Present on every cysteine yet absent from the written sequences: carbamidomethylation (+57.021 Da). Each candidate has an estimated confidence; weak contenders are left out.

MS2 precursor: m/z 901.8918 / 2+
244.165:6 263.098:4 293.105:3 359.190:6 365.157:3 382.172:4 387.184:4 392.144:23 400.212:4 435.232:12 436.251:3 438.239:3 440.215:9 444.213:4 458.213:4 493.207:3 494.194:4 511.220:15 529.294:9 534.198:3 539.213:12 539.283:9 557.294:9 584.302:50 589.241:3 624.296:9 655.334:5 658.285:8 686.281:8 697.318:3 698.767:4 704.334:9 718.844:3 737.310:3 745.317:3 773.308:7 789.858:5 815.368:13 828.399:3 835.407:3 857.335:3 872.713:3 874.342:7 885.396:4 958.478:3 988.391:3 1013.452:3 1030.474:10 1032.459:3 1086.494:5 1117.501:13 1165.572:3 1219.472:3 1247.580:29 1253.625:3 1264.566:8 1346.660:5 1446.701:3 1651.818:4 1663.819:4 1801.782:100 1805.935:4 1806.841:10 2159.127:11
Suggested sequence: FN(deam)EFFSQSCAPGADPK [confident]
Modifications: deamidation on N2
Precursor mass error: +4.0 ppm
Matched intensity: 38%
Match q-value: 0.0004
Protein: Lactotransferrin (Ltf, P08071)
Position in protein: 501-516
Taxon: Mus musculus
Residues the ladder does not order: F1-N2, Q7-S8, P11-A13, P15-K16
Explained peaks: y_2 at 244.165; b_2 at 263.098; y_3 at 359.190; int. FFS at 382.172; b_3 at 392.144; a_4 at 511.220; b_4 at 539.213; y_6 at 584.302; y_7 at 655.334; a_5 at 658.285; b_5 at 686.281; y_13-H2O(2+) at 697.318; a_6 at 745.317; b_6 at 773.308; y_8 at 815.368; b_8 at 988.391; y_10-NH3 at 1013.452; y_10 at 1030.474; y_11 at 1117.501; b_10 at 1219.472; y_12 at 1264.566

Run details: The sample originates from Mus musculus. Recorded for this sample: material: sperm from caudal epididymis; time: 8 weeks old; multiplexed genotypes: Tmem232 knockout and wild type. Proteins were subjected to digestion with trypsin. Mass spectrometer: timsTOF Pro. The software merged each recognised isotope cluster into one peak at charge 1.